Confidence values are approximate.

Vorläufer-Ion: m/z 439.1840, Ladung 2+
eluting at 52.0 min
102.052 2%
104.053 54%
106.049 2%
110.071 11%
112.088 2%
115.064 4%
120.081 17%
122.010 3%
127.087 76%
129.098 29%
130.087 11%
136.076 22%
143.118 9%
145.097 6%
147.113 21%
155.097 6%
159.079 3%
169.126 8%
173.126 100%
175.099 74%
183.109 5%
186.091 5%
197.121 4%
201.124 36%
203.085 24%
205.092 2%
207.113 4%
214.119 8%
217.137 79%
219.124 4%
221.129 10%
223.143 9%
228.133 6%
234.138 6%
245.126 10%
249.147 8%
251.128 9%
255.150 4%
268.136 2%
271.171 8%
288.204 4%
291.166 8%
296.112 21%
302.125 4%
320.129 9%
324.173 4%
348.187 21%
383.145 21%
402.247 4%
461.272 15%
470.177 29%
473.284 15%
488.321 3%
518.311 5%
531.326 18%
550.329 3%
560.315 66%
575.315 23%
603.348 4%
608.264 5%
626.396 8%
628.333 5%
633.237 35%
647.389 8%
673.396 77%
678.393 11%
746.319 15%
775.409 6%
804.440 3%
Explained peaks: {"y_1": 147.113, "y_2": 296.112, "y_3": 383.145, "y_4": 470.177, "y_5": 633.237, "y_6": 746.319, "y_1-17": 130.087, "a_2": 217.137, "imm(M)": 104.053, "imm(Y)": 136.076}
Interpretation: MLYSSC(mmts)K
Chance of being right: 0.99
Mods: methylthio (MMTS) blocking on C6
Molecular formula: C36H60N8O11S3
Error: -1.0 ppm
Share of listed intensity explained: 27%
Measured neutral mass: 876.353 Da
Stretches of unproven order: none

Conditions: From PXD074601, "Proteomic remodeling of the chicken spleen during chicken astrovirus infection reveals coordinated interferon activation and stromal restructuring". Origin (species): Gallus gallus. Peptides were produced with trypsin as the protease. Instrument: Q Exactive.